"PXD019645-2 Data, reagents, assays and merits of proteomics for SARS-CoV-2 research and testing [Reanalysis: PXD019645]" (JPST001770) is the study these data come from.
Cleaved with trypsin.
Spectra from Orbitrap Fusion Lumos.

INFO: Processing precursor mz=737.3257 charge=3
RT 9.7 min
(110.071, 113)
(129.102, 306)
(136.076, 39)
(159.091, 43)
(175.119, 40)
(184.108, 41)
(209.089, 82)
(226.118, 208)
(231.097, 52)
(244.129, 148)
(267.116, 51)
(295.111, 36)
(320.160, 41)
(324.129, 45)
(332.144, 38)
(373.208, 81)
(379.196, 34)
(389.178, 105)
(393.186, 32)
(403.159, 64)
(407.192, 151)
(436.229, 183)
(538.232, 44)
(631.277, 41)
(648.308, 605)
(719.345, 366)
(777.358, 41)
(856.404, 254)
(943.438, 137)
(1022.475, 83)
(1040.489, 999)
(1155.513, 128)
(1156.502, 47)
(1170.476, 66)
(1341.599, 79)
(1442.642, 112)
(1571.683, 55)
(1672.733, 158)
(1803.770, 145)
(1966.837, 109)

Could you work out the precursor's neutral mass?
From (m/z − 1.00728) × 3 we get 2208.955 Da.

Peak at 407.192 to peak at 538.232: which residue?
A residue mass of 131.040, that of methionine (M), matches the observed gap of 131.040.

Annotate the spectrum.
[(175.119, "y_1 +R"), (436.229, "y_3 +NF"), (648.308, "y_5 +PD"), (719.345, "y_6 +A"), (856.404, "y_7 +H"), (943.438, "y_8 +S"), (1040.489, "y_9 +P"), (1155.513, "y_10 +D"), (1341.599, "y_11 +W"), (1442.642, "y_12 +T"), (1571.683, "y_13 +E"), (1672.733, "y_14 +T"), (1803.770, "y_15 +M"), (1966.837, "y_16 +Y"), (244.129, "b_2 +DK"), (407.192, "b_3 +Y"), (538.232, "b_4 +M"), (1170.476, "b_9"), (631.277, "y_5-NH3"), (1022.475, "y_9-H2O"), (226.118, "b_2-H2O"), (389.178, "b_3-H2O"), (379.196, "a_3"), (231.097, "int TE"), (267.116, "int YM-CO"), (295.111, "int YM"), (332.144, "int TET"), (393.186, "int PSHA"), (403.159, "int TWD"), (110.071, "H immonium"), (136.076, "Y immonium"), (159.091, "W immonium")]

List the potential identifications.
- DKYMTETWDPSHAPDNFR: almost certain

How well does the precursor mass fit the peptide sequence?
Calculated m/z 737.3251 implies an error of +0.8 ppm.

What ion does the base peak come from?
The annotation at m/z 1040.489 is y_9, which stands for the last 9 residues (PSHAPDNFR), charge 1+.

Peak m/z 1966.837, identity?
Assignment for m/z 1966.837: y_16, i.e. the last 16 residues (YMTETWDPSHAPDNFR), charge 1+.